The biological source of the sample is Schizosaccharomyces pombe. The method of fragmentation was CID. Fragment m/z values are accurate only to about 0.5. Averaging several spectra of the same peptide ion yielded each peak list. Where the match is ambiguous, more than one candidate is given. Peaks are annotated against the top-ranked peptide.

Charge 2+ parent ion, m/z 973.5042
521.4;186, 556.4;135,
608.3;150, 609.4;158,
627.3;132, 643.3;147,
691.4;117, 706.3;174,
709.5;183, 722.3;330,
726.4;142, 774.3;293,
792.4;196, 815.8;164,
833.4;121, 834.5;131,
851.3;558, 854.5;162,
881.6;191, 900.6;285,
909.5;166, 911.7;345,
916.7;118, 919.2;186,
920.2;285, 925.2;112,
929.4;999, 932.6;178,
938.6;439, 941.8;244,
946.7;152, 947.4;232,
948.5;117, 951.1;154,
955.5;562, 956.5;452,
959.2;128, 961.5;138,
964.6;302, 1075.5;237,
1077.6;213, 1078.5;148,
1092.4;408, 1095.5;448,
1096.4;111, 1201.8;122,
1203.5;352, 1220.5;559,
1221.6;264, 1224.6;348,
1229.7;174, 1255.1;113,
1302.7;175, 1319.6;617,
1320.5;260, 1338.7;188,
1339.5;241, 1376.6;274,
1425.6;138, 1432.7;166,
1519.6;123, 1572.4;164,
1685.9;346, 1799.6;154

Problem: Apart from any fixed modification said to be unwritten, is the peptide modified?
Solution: Affirmative: oxidation on M14.

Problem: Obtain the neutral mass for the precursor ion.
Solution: First m/z − 1.00728, then × 2: 1944.994 Da.

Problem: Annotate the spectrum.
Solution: {"608.3": "y5", "722.3": "y6 +N", "851.3": "y7 +E", "1092.4": "y9 +QI", "1220.5": "y10 +Q", "1319.6": "y11 +V", "1432.7": "y12 +I", "1519.6": "y13 +S", "881.6": "y15 2+ +NQ", "627.3": "b6", "726.4": "b7 +V", "854.5": "b8 +Q", "1095.5": "b10 +QI", "1224.6": "b11 +E", "1338.7": "b12 +N", "1425.6": "b13 +S", "1685.9": "b15 +M(+15.99)I", "833.4": "y7-H2O", "947.4": "y8-NH3", "1075.5": "y9-NH3", "1203.5": "y10-NH3", "609.4": "b6-H2O", "1077.6": "b10-H2O", "964.6": "p-H2O 2+", "948.5": "y8-NH3 isotope", "1096.4": "b10 isotope", "1221.6": "y10 isotope", "1320.5": "y11 isotope"}

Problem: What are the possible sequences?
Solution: ALNQSIVQQIENSM(+15.99)INK
Confidence in the match: 0.99
Runners-up: nothing close

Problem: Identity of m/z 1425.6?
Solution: Peak m/z 1425.6 -> b13: the first 13 residues (ALNQSIVQQIENS), charge 1+.